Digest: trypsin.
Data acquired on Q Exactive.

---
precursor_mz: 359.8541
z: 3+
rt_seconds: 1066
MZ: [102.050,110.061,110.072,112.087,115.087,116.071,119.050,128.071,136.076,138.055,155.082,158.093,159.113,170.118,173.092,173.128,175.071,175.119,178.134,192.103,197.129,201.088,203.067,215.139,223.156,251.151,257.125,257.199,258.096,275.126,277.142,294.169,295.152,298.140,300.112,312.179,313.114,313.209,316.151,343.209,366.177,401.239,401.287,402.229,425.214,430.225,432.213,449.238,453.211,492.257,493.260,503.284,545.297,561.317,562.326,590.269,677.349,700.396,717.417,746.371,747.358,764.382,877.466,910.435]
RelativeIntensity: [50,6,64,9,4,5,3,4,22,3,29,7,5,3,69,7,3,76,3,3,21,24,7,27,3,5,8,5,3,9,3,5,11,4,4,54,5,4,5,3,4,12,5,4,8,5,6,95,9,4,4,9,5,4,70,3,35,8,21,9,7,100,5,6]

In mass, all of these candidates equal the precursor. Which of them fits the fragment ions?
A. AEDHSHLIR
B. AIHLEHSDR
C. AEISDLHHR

C: AEISDLHHR. Matched b and y ions per candidate: 4 for A, 1 for B and 8 for C.

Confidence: confident
Fragment matches: y1 (175.119), y2 (312.179), y3 (449.238), y4 (562.326), y5 (677.349), y6 (764.382), y7 (877.466), b2 (201.088), y1-NH3 (158.093), y2-H2O (294.169), y2-NH3 (295.152), y3-NH3 (432.213), y4-NH3 (545.297), y6-H2O (746.371), y6-NH3 (747.358), a2 (173.092), int. SD-CO (175.071), int. SD (203.067), int. LH-CO (223.156), int. LH (251.151), int. HH (275.126), int. ISD-H2O (298.140), int. ISD (316.151), int. DLH (366.177), int. SDLH (453.211), Imm-H (110.072), Imm-R-NH3 (112.087)